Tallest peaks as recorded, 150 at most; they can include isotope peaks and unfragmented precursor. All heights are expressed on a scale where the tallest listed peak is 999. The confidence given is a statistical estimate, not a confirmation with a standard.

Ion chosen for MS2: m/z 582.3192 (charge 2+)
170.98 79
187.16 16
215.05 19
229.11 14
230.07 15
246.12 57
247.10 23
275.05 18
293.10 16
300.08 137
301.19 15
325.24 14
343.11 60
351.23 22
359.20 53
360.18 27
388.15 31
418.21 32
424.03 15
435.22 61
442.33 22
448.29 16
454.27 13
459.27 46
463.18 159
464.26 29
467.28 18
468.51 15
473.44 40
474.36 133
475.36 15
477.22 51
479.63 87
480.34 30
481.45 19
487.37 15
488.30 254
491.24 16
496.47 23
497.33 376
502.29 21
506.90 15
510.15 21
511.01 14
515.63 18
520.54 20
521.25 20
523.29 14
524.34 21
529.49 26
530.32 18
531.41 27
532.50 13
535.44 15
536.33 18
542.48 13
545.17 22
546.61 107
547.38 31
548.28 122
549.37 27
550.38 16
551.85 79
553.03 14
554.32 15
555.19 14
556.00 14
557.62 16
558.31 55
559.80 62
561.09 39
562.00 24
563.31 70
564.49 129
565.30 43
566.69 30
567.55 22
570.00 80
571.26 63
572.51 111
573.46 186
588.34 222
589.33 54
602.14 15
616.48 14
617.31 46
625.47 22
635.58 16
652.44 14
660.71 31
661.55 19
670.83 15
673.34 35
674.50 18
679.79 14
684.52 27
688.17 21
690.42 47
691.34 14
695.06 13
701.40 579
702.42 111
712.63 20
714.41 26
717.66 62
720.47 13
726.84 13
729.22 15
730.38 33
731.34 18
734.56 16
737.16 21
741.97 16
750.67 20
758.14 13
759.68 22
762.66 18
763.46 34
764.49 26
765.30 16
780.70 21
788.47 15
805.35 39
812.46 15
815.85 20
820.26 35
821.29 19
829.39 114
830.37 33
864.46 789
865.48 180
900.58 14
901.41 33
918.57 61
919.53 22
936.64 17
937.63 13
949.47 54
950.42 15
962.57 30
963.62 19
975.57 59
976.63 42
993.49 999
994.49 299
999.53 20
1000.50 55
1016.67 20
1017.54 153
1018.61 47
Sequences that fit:
1. AVEYLNDLVK [0.99]
Elemental formula: C53H86N12O17 | Cleavages seen: 8 of 9
Peak identities: y(2)+ at 246.12; y(3)+ at 359.20; y(4)+ at 474.36; y(5)+ at 588.34; y(6)+ at 701.40; y(7)+ at 864.46; y(8)+ at 993.49; y(8)++ at 497.33; b(3)+ at 300.08; b(4)+ at 463.18; b(6)+ at 690.42; b(7)+ at 805.35; b(8)+ at 918.57; b(9)+ at 1017.54; y(5)-NH3+ at 571.26; y(8)-H2O+ at 975.57; y(8)-H2O++ at 488.30; b(5)-H2O+ at 558.31; b(6)-NH3+ at 673.34; b(8)-NH3+ at 901.41; b(9)-NH3+ at 1000.50; a(4)+ at 435.22; a(5)+ at 548.28; precursor-H2O++ at 573.46; b(4)+ iso1 at 464.26; y(4)+ iso1 at 475.36; y(5)+ iso1 at 589.33; b(6)-NH3+ iso1 at 674.50; b(6)+ iso1 at 691.34; y(6)+ iso1 at 702.42; y(7)+ iso1 at 865.48; b(8)+ iso1 at 919.53; y(8)-H2O+ iso1 at 976.63; y(8)+ iso1 at 994.49; b(9)+ iso1 at 1018.61

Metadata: Protein cleavage by trypsin. The peptide ions were fragmented by CID; the mass spectrometer was LTQ Orbitrap Velos. Fragments were measured at unit resolution, so match them within 0.5 m/z.